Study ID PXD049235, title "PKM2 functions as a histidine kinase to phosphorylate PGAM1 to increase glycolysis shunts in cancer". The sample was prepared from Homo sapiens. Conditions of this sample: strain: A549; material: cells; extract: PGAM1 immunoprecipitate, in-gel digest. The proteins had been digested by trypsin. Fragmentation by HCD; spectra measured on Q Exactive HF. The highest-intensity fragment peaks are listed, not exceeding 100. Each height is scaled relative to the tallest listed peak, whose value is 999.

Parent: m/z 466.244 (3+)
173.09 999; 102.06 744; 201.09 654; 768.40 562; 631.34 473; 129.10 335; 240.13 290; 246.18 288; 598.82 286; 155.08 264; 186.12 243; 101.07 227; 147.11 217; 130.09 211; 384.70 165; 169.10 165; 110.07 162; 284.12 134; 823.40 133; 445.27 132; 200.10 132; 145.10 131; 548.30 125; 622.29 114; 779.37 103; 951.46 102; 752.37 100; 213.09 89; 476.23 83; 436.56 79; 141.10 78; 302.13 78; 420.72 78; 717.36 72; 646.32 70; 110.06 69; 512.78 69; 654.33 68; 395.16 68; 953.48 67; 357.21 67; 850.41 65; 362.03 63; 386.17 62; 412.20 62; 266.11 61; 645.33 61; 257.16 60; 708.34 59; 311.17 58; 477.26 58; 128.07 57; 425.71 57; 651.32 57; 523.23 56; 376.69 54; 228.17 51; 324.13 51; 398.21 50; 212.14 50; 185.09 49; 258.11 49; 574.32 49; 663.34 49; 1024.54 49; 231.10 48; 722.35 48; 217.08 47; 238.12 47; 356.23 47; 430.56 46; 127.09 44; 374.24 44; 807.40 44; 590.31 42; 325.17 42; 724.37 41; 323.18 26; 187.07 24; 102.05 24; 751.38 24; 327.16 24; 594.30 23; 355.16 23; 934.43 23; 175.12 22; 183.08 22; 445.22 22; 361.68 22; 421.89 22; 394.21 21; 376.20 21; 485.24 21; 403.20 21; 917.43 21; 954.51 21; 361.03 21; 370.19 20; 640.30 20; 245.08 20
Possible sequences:
- AETAAK(+57.02)HGEAQVK [90%]
Explained intensity: 66% | Cleavages seen: 12 of 12 | Precursor neutral mass: 1395.710 Da
Annotated peaks:
a2: 173.09
immonium E: 102.06
b2: 201.09
y7: 768.40
y6: 631.34
y1-H2O: 129.10
y2: 246.18
y11²⁺: 598.82
immonium Q: 101.07
y1: 147.11
y1-NH3: 130.09
y7²⁺: 384.70
immonium H: 110.07
b3-H2O: 284.12
b8: 823.40
y4: 445.27
AQ internal: 200.10
y10²⁺: 548.30
ET-H2O internal: 213.09
b3: 302.13
y9²⁺: 512.78
y12-H2O²⁺: 654.33
HGEA internal: 395.16
y3-NH3: 357.21
GEAQ internal: 386.17
b8²⁺: 412.20
AK(+57.02) internal: 257.16
y8²⁺: 477.26
y2-H2O: 228.17
HGE internal: 324.13
GEA internal: 258.11
y5: 574.32
y12²⁺: 663.34
ET internal: 231.10
y3-H2O: 356.23
y3: 374.24
y11-NH3²⁺: 590.31
K(+57.02)H internal: 323.18
GE internal: 187.07
y7-NH3: 751.38
b4-H2O: 355.16
b9-H2O: 934.43
b2-H2O: 183.08
b8-H2O²⁺: 403.20